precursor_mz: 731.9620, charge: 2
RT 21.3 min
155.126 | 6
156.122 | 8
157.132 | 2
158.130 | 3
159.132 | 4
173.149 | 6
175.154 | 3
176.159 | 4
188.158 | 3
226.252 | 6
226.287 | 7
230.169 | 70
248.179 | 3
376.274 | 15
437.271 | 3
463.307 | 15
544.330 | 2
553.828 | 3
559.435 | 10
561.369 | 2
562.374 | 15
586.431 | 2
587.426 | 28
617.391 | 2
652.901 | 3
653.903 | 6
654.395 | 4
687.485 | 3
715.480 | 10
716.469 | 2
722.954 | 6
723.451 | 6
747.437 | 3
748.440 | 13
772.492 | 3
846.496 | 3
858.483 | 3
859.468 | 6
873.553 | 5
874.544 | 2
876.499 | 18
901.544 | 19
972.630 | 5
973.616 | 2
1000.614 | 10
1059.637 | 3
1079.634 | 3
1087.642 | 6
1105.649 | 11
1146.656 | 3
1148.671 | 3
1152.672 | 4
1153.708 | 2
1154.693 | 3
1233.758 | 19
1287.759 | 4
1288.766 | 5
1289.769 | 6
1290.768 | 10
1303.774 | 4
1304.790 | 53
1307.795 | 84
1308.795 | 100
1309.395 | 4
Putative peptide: (tmt)-K(tmt)QGEVSK(tmt) (confidence 0.98)
PTMs: a TMT 6/10/11-plex tag on the N-terminus, a TMT 6/10/11-plex tag on K1 and a TMT 6/10/11-plex tag on K7 | Chemical formula: C56[13C]12H118N13[15N]3O18 | Monoisotopic mass: 1461.9124 Da | Error: -2.0 ppm | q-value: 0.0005 | Source protein: Core histone macro-H2A.1 (MACROH2A1, O75367) | Stretches of unproven order: G3-E4
Ion assignments: {"230.169": "intact tag", "376.274": "y1", "463.307": "y2", "544.330": "b6++", "559.435": "a1", "562.374": "y3", "587.426": "b1", "687.485": "a2", "715.480": "b2", "722.954": "p-H2O++", "723.451": "p-NH3++", "748.440": "y5", "858.483": "y6-H2O", "859.468": "y6-NH3", "873.553": "a4", "876.499": "y6", "901.544": "b4", "1000.614": "b5", "1087.642": "b6"}

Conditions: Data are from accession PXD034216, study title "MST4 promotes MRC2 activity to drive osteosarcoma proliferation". The biological source of the sample is Homo sapiens. Sample conditions: strain: SaOS-2; material: osteosarcoma cells; tmt mix: MST4 overexpression and empty vector control, three replicates each. Digestion enzyme: trypsin. MS instrument: Orbitrap Fusion | fragmentation: HCD.